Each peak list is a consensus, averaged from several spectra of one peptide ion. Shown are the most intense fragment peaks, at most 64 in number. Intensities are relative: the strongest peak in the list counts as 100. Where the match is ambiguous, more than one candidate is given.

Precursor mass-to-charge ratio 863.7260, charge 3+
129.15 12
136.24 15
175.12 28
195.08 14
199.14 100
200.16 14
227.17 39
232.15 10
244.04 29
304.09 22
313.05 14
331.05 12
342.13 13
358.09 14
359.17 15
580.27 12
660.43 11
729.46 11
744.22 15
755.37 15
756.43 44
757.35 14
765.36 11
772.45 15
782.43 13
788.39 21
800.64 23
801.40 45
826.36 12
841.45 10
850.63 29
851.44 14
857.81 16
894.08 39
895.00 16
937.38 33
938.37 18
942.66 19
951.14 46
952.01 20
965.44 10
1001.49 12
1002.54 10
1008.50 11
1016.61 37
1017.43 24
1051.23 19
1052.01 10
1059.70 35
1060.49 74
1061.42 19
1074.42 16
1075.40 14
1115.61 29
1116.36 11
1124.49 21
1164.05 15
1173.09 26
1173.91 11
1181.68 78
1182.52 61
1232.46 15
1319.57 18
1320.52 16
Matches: {"LIDQSMN(deam)SVGSHSGTHGSNVFEER": 0.65, "LIDQSMNSVGSHSGTHGSN(deam)VFEER": 0.15, "LIDQ(deam)SMNSVGSHSGTHGSNVFEER": 0.15}
Marked peaks for the leading candidate:
129.15 12 none
136.24 15 none
175.12 28 y1
195.08 14 none
199.14 100 a2
200.16 14 none
227.17 39 b2
232.15 10 none
244.04 29 none
304.09 22 y2
313.05 14 none
331.05 12 none
342.13 13 b3
358.09 14 none
359.17 15 none
580.27 12 y4
660.43 11 y12++
729.46 11 none
744.22 15 none
755.37 15 none
756.43 44 none
757.35 14 none
765.36 11 none
772.45 15 y14++
782.43 13 none
788.39 21 none
800.64 23 none
801.40 45 none
826.36 12 none
841.45 10 none
850.63 29 y16++
851.44 14 none
857.81 16 p-H2O+++
894.08 39 y17++
895.00 16 none
937.38 33 y8
938.37 18 y8 iso1
942.66 19 none
951.14 46 y18++
952.01 20 none
965.44 10 none
1001.49 12 none
1002.54 10 none
1008.50 11 none
1016.61 37 y19++
1017.43 24 none
1051.23 19 none
1052.01 10 none
1059.70 35 none
1060.49 74 y20++
1061.42 19 none
1074.42 16 y9
1075.40 14 none
1115.61 29 y21-H2O++ or b11-H2O
1116.36 11 none
1124.49 21 y21++
1164.05 15 none
1173.09 26 y22-H2O++
1173.91 11 none
1181.68 78 y22++
1182.52 61 none
1232.46 15 y11
1319.57 18 y12
1320.52 16 y12 iso1

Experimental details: The sample was taken from Zea mays. The data were collected using HCD fragmentation. MS2 resolution: low (0.5 m/z tolerance).